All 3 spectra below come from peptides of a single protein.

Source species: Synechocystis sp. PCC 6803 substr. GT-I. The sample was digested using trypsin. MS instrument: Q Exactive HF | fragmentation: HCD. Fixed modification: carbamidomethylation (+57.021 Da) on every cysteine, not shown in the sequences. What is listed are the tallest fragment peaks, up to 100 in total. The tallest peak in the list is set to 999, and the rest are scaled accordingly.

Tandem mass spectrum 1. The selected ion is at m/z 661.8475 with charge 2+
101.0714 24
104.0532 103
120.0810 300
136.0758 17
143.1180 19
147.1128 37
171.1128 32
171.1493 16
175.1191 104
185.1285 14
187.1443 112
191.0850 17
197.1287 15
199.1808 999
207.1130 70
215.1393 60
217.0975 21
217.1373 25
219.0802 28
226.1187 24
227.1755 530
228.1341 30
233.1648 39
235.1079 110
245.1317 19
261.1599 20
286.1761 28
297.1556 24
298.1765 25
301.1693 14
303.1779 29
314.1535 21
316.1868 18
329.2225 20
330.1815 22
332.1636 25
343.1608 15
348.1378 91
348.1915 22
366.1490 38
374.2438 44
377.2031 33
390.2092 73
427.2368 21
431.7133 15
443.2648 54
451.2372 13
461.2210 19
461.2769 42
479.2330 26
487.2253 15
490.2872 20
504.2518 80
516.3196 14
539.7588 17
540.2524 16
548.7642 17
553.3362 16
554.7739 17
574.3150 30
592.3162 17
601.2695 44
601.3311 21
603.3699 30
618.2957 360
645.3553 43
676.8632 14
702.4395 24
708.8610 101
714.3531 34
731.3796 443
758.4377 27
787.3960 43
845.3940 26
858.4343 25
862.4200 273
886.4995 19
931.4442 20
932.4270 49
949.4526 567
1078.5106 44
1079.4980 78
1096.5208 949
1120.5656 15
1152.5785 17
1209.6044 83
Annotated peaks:
175.1191	y1
303.1779	y2
390.2092	y3
504.2518	y4
618.2957	y5
731.3796	y6
862.4200	y7
431.7133	y7(2+)
949.4526	y8
1096.5208	y9
548.7642	y9(2+)
1209.6044	y10
227.1755	b2
374.2438	b3
461.2769	b4
592.3162	b5
487.2253	y4-NH3
601.2695	y5-NH3
714.3531	y6-NH3
845.3940	y7-NH3
931.4442	y8-H2O
932.4270	y8-NH3
1078.5106	y9-H2O
1079.4980	y9-NH3
539.7588	y9-H2O(2+)
540.2524	y9-NH3(2+)
443.2648	b4-H2O
199.1808	a2
191.0850	SM-CO internal
207.1130	FS-CO internal
217.0975	FS-H2O internal
217.1373	ML-CO internal
219.0802	SM internal
228.1341	LN internal
233.1648	IF-CO internal
235.1079	FS internal
245.1317	ML internal
261.1599	IF internal
314.1535	SML-H2O internal
330.1815	IFS-H2O internal
332.1636	SML internal
348.1378	FSM-H2O internal
348.1915	IFS internal
366.1490	FSM internal
479.2330	IFSM internal
101.0714	imm(Q)
104.0532	imm(M)
120.0810	imm(F)
Best hit: LIFSMLNNSQR
Certainty: very strong
Competing matches: none

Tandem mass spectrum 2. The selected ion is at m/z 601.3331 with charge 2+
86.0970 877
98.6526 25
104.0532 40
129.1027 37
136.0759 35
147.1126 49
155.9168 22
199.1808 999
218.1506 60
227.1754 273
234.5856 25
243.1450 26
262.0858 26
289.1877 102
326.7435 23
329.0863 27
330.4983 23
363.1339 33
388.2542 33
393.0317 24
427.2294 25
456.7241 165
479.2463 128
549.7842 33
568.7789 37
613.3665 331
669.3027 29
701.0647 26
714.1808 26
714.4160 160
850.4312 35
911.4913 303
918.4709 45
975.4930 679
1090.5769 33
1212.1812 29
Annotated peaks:
147.1126	y1
218.1506	y2
289.1877	y3
388.2542	y4
613.3665	y6
714.4160	y7
918.4709	y9
975.4930	y10
227.1754	b2
129.1027	y1-H2O
911.4913	y10-CH4SO
479.2463	y10-H2O(2+)
199.1808	a2
262.0858	GGM(+15.99) internal
363.1339	GGM(+15.99)T internal
86.0970	imm(L/I)
104.0532	imm(M)
Best hit: LIGGM(+15.99)TPQVAAK
Certainty: very strong
Competing matches: none

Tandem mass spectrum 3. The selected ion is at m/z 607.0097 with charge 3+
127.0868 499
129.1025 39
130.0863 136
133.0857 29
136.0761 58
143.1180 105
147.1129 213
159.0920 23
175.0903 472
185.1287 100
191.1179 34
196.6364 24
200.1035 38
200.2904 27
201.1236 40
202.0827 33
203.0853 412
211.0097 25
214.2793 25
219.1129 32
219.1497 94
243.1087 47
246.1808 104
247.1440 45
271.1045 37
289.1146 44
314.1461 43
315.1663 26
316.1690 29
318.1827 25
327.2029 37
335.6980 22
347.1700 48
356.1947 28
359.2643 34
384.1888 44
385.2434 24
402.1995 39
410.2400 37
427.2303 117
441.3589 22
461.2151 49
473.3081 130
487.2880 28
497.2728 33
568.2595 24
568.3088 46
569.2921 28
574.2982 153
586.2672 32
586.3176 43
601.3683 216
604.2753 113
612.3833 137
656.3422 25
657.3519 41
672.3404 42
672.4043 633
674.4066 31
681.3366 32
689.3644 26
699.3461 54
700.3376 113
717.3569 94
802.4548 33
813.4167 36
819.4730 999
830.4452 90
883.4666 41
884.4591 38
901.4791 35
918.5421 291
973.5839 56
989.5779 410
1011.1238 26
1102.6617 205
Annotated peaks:
147.1129	y1
246.1808	y2
359.2643	y3
473.3081	y4
601.3683	y5
672.4043	y6
819.4730	y7
410.2400	y7(2+)
918.5421	y8
989.5779	y9
1102.6617	y10
203.0853	b2
316.1690	b3
604.2753	b6
717.3569	b7
830.4452	b8
901.4791	b9
129.1025	y1-H2O
130.0863	y1-NH3
586.2672	b6-H2O
699.3461	b7-H2O
700.3376	b7-NH3
813.4167	b8-NH3
883.4666	b9-H2O
884.4591	b9-NH3
175.0903	a2
689.3644	a7
802.4548	a8
185.1287	LA internal
191.1179	FA-CO internal
200.1035	AQ internal
201.1236	LS internal
202.0827	SN internal
219.1129	FA internal
219.1497	VF-CO internal
243.1087	QN internal
247.1440	VF internal
271.1045	SNS-H2O internal
289.1146	SNS internal
314.1461	AQN internal
315.1663	LSN internal
318.1827	AVF internal
327.2029	NLV internal
347.1700	FAQ internal
356.1947	QNL internal
385.2434	SLLA internal
402.1995	LSNS internal
427.2303	AQNL internal
461.2151	FAQN internal
Best hit: AMLSNSLLAVFAQNLVK
Certainty: very strong
Competing matches: none

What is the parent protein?
Twitching motility protein (pilT, P74463).

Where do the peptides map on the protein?
LIFSMLNNSQR (54-64), AMLSNSLLAVFAQNLVK (258-274), LIGGMTPQVAAK (356-367).

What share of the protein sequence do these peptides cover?
40 of 369 residues (11%).